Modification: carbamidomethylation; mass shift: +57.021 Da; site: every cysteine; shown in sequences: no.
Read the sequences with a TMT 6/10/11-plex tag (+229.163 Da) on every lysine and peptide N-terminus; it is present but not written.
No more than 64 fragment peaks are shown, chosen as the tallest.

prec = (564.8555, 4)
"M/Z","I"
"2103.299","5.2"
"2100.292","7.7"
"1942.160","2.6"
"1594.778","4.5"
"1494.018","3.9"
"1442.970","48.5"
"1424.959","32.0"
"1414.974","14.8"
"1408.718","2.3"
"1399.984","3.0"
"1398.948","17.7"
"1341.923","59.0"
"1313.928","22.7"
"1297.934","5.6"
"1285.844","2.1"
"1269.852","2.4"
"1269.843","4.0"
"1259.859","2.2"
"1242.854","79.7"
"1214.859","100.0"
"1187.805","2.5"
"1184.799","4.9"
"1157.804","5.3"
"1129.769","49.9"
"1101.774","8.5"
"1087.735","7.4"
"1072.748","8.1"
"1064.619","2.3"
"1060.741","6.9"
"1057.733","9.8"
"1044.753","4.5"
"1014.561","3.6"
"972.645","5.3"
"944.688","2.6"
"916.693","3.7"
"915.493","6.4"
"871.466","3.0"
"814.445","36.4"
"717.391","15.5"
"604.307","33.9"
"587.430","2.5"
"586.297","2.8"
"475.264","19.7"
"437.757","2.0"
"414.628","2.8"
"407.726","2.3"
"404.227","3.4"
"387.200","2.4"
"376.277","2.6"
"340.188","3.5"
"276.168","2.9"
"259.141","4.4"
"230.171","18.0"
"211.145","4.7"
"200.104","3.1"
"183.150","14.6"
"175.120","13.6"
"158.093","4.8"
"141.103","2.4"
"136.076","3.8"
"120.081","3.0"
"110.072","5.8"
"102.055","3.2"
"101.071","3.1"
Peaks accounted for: y1+ 175.12 | y2+ 276.17 | y3+ 404.23 | y4+ 475.26 | y5+ 604.31 | y6+ 717.39 | y7+ 814.45 | y7++ 407.73 | y8+ 915.49 | y9+ 1014.56 | b1+ 587.43 | b2+ 944.69 | b3+ 1072.75 | b4+ 1129.77 | b5+ 1242.85 | b6+ 1341.92 | b7+ 1442.97 | y1-NH3+ 158.09 | y2-NH3+ 259.14 | y3-NH3+ 387.20 | y5-H2O+ 586.30 | b7-H2O+ 1424.96 | a2+ 916.69 | a3+ 1044.75 | a4+ 1101.77 | a5+ 1214.86 | a6+ 1313.93 | a7+ 1414.97 | internal PI-CO 183.15 | internal AQ 200.10 | internal PI 211.15 | internal PIE 340.19 | immonium Q 101.07 | immonium E 102.06 | cleaved tag 230.17
Peptide candidates: {"KKQGIVTPIEAQTR": 0.99}
Mass error: -0.2 ppm; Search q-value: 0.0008; Protein: RNA-binding protein 10 (RBM10, P98175); Species: Homo sapiens; Order not fixed by the main ion series: none

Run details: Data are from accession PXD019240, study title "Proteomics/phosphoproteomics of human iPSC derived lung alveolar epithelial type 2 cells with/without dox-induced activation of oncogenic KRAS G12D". The sample is from Homo sapiens. Conditions of this sample: strain: iPSC line with NKX2-1 GFP and SFTPC tdTomato reporters; material: iPSC-derived alveolar epithelial type 2 cells; genotype: doxycycline-inducible KRAS G12D in AAVS1; extract: whole proteome; tmt mix: doxycycline vs vehicle. Enzyme used for proteolysis: trypsin. Instrument = Q Exactive HF-X. Where isotope peaks gave a fragment's charge, it was converted to its singly charged m/z.